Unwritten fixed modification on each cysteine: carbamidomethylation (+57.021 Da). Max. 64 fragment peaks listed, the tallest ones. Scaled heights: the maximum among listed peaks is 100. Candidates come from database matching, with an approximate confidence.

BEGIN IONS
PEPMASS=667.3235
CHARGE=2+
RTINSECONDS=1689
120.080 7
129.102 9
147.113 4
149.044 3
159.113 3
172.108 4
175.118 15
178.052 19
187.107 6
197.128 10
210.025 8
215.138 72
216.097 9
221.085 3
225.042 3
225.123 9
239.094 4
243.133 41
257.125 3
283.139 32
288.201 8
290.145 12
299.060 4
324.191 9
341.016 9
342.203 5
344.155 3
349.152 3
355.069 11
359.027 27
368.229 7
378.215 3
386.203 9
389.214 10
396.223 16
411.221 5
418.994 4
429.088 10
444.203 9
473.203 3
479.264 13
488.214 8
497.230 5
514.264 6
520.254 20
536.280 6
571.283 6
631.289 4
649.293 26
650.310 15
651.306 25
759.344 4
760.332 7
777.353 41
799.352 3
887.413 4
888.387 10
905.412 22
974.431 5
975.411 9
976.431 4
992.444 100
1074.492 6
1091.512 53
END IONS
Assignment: EIVSQQEMVDR
How sure: 99%
Elemental formula: C54H92N16O21S | Calculated mass: 1332.6344 Da | Precursor mass error: -1.4 ppm | Intensity explained: 63% | Bond coverage: 9 of 10 | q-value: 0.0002 | Residues whose order the peaks leave open: E1-I2
Peak labels:
175.118: y1
290.145: y2
389.214: y3
520.254: y4
649.293: y5
777.353: y6
905.412: y7
992.444: y8
1091.512: y9
243.133: b2
342.203: b3
631.289: y5-18
759.344: y6-18
760.332: y6-17
888.387: y7-17
444.203: y7-18(2+)
974.431: y8-18
975.411: y8-17
488.214: y8-17(2+)
1074.492: y9-17
225.123: b2-18
324.191: b3-18
411.221: b4-18
215.138: a2
159.113: int. VS-28
187.107: int. VS
216.097: int. SQ
257.125: int. QQ
344.155: int. SQQ

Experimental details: Digestion protease: trypsin. Precursors were fragmented using HCD; instrument: LTQ Orbitrap Elite.